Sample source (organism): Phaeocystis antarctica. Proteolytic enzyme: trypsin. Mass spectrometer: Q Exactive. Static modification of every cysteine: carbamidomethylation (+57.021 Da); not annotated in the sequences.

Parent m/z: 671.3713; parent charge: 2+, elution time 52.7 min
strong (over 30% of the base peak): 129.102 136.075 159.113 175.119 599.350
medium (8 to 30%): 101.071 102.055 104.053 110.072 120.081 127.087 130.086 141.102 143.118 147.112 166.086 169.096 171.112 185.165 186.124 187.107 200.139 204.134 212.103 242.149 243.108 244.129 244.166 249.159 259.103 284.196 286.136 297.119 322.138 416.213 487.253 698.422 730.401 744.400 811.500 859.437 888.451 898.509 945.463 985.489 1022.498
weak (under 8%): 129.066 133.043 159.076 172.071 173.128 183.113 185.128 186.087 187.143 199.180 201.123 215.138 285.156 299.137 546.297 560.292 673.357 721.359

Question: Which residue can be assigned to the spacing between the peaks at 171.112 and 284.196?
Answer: Spacing 113.084 -> leucine or isoleucine (L/I), residue mass 113.084.

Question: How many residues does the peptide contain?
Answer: Peptide length = 14 residues.

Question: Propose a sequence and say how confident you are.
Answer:
1) LGILGNTSVAPDGK: 99%

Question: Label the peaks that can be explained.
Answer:
129.102,y1-18
187.107,y2-17
416.213,y4
147.112,y1
945.463,y10
284.196,b3
171.112,b2
130.086,y1-17
487.253,y5
204.134,y2
143.118,a2
186.124,y2-18
673.357,y7

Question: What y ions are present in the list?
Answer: y1, y2, y4, y5, y7 and y10.

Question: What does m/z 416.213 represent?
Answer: The ion y4 accounts for m/z 416.213: the last 4 residues (PDGK), charge 1+.